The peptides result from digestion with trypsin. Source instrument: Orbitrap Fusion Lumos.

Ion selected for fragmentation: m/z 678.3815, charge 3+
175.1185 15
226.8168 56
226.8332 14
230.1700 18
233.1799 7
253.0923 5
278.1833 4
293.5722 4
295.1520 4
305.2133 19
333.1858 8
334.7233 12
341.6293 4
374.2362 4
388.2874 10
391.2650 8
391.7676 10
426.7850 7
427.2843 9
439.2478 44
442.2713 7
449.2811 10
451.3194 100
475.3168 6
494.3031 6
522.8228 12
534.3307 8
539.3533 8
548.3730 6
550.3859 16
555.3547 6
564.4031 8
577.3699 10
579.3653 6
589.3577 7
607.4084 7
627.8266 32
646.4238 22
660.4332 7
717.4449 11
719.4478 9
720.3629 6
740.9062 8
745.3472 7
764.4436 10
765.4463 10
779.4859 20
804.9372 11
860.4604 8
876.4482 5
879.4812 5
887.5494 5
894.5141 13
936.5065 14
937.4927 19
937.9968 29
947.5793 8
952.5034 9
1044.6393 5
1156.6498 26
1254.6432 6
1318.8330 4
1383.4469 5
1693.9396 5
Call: (+304.21)-RLGMDYVDILQIHR
Conf.: 90%
Close rivals: none
Elemental formula: C84[13C]7H150N24[15N]2O24S; Theoretical neutral mass: 2032.1213 Da; Mass error: +0.7 ppm; Matched intensity: 26%; Backbone bonds with an ion: 6 of 13; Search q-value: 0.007; Precursor neutral mass: 2032.123 Da
Fragment assignments:
439.2478 b5(2+)
627.8266 b8(2+)
1156.6498 y9
779.4859 y6
305.2133 tag ion
175.1185 y1
894.5141 y7
804.9372 b11(2+)
740.9062 b10(2+)
860.4604 b5-NH3
1254.6432 b8
295.1520 y2-NH3